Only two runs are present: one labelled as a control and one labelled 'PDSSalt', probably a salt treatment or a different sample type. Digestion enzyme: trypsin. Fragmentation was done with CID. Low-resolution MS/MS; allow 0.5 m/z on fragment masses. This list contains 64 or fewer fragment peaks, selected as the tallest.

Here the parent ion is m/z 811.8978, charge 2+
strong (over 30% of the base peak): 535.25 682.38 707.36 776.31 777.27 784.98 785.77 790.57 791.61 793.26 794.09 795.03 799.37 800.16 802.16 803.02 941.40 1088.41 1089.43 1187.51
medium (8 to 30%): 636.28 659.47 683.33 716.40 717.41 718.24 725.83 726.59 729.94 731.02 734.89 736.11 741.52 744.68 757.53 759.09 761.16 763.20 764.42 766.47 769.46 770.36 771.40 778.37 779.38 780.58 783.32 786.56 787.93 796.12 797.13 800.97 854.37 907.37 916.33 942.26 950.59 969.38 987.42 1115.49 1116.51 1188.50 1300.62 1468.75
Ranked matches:
1. GPPALVFSFAQMDDK (confidence 99%)
Chemical formula: C74H111N17O22S
Theoretical neutral mass: 1621.7810 Da
Error: +0.0 ppm
Share of listed intensity explained: 35%
Peak identities: 636.28: y5, 707.36: y6, 854.37: y7, 941.40: y8, 1088.41: y9, 1187.51: y10, 1300.62: y11, 1468.75: y13, 734.89: y13^2, 535.25: b6, 682.38: b7, 769.46: b8, 916.33: b9, 987.42: b10, 1115.49: b11, 803.02: p-18^2, 683.33: b7 M+1, 942.26: y8 M+1, 1089.43: y9 M+1, 1188.50: y10 M+1